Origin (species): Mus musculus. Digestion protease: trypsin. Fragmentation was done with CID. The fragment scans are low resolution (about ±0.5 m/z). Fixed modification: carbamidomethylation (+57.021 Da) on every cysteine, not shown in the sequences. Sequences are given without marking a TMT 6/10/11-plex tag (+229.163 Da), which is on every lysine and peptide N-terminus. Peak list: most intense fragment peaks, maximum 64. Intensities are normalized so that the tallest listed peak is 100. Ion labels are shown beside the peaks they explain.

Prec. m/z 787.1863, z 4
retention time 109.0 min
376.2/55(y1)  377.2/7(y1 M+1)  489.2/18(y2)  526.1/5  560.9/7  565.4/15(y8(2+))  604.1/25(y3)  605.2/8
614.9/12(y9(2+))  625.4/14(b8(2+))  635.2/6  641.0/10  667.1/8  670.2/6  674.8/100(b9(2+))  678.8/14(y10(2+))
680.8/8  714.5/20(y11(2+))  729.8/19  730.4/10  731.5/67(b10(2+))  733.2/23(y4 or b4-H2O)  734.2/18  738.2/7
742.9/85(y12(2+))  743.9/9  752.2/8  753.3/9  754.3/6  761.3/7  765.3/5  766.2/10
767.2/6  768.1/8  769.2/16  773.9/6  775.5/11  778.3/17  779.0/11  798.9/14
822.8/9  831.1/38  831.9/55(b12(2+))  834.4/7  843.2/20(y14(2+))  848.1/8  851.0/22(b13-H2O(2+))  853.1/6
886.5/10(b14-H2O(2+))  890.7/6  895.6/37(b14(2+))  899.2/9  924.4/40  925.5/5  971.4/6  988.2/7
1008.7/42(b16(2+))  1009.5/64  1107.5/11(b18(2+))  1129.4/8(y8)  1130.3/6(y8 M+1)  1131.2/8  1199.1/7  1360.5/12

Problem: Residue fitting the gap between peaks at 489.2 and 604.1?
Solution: It works out to 114.9, which fits aspartate (D) (residue mass 115.0).

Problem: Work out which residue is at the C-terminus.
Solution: The residue is lysine (K).

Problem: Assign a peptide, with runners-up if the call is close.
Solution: MFDQQEIQVLISGAQVPVSLEDLK
Confidence: 99%
Close rivals: n/a

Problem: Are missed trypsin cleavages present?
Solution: No, none.

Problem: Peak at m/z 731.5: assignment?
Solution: Ion: b10(2+). m/z: 731.5. Corresponds to the first 10 residues (MFDQQEIQVL), charge 2+.

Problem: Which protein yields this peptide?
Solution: Ubiquitin-protein ligase E3C (Ube3c, Q80U95), residues 954 to 977.